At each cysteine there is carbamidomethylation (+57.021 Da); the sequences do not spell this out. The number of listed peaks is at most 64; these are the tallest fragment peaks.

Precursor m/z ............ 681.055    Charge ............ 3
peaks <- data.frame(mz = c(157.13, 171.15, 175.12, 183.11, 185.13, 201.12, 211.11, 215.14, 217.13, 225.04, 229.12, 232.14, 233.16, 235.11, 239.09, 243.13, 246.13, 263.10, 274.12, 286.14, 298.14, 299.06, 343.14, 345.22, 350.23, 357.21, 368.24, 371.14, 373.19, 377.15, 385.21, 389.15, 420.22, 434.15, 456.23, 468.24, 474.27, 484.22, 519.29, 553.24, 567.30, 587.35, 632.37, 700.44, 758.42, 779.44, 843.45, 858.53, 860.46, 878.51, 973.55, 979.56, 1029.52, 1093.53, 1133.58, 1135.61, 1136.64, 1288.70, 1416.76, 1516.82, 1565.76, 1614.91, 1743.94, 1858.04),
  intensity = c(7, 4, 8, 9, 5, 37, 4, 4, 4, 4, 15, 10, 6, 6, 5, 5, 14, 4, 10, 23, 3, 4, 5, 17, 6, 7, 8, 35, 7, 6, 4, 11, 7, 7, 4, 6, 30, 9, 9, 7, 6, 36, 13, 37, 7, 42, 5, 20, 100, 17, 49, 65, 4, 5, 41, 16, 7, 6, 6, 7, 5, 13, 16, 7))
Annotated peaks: 175.12 = y1, 1288.70 = y12, 1416.76 = y13, 758.42 = y14^2, 1614.91 = y15, 1743.94 = y16, 185.13 = b2, 157.13 = a2
Candidate: ALLEVVQSGGK(+14.02)NIELAVMR
ID confidence: doubtful
Competing matches: ALLEVVQSGGKNIE(+14.02)LAVMR - doubtful
Neutral mass: 2040.143 Da

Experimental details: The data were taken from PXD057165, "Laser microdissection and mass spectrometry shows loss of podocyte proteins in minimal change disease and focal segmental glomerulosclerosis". The sample was obtained from Homo sapiens. Sample conditions: material: kidney glomeruli (laser-microdissected, FFPE biopsy); clinical group: membranous nephropathy. The peptides come from proteins digested with trypsin. Source instrument: Q Exactive.